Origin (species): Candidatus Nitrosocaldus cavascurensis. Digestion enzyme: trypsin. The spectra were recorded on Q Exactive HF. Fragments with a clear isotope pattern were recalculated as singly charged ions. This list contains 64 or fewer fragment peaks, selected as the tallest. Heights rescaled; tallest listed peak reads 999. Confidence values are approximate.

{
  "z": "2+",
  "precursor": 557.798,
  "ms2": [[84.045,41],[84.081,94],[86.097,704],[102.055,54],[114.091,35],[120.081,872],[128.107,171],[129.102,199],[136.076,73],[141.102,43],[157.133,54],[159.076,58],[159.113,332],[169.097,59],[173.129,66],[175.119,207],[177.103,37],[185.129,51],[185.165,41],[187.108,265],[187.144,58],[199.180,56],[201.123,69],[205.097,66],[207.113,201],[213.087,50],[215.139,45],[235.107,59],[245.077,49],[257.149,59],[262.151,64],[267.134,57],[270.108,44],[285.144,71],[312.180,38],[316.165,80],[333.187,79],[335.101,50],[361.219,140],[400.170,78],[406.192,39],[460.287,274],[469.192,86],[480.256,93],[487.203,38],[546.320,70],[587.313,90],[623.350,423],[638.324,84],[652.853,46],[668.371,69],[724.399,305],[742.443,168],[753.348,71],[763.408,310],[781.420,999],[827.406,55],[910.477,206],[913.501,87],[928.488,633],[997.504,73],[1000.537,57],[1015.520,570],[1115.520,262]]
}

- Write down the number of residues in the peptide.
  A total of 10 residues.

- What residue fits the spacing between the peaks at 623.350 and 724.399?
  Between the peaks lies a gap of 101.049, matching threonine (T), for which the residue mass is 101.048.

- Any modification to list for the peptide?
  None.

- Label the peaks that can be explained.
  175.119 = y1 +R; 262.151 = y2 +S; 361.219 = y3 +V; 460.287 = y4 +V; 623.350 = y5 +Y; 312.180 = y5 2+; 724.399 = y6 +T; 781.420 = y7 +G; 928.488 = y8 +F; 1015.520 = y9 +S; 187.108 = b2 +VS; 763.408 = y7-H2O; 910.477 = y8-H2O; 997.504 = y9-H2O; 169.097 = b2-H2O; 316.165 = b3-H2O; 159.113 = a2; 159.076 = internal GT; 177.103 = internal FG-CO; 205.097 = internal FG; 207.113 = internal SF-CO; 235.107 = internal SF; 120.081 = F immonium; 136.076 = Y immonium

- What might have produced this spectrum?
  VSFGTYVVSR
ID confidence: high

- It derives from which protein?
  Proteasome subunit beta (psmB, A0A2K5APN4), residues 29 to 38.

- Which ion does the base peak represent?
  That peak, m/z 781.420, is y7: the last 7 residues (GTYVVSR), charge 1+.

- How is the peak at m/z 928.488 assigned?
  Identity of m/z 928.488: y8 - the last 8 residues (FGTYVVSR), charge 1+.

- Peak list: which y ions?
  y1, y2, y3, y4, y5, y6, y7, y8 and y9.